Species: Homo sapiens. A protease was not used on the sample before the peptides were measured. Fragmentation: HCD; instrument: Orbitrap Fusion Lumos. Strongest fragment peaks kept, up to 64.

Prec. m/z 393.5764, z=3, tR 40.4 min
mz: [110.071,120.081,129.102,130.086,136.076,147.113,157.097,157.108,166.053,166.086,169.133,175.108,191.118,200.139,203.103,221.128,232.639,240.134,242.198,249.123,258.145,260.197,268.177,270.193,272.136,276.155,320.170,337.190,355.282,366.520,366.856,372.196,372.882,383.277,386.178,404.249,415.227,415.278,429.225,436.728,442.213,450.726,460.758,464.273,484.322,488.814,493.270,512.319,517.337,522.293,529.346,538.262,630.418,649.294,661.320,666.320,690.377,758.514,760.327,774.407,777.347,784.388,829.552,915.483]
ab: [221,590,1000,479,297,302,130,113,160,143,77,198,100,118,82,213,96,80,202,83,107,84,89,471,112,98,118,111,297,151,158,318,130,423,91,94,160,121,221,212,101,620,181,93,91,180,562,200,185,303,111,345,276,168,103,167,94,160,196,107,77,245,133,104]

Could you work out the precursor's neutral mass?
The value is 1177.707 Da, the product of (m/z − 1.00728) and 3.

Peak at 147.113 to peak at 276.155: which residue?
The step is 129.042; glutamate (E) has residue mass 129.043 and matches it.

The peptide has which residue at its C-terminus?
K, that is, lysine.

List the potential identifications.
TTFAKILKEK (confident)

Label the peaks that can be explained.
147.113 = y1, 276.155 = y2, 404.249 = y3, 517.337 = y4, 630.418 = y5, 758.514 = y6, 829.552 = y7, 415.278 = y7^2+, 488.814 = y8^2+, 203.103 = b2, 129.102 = y1-H2O, 130.086 = y1-NH3, 258.145 = y2-H2O, 175.108 = a2, 120.081 = imm F

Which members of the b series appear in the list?
b2.

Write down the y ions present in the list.
y1, y2, y3, y4, y5, y6, y7 and y8.

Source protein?
Arylsulfatase L (ARSL, P51690), residues 127 to 136.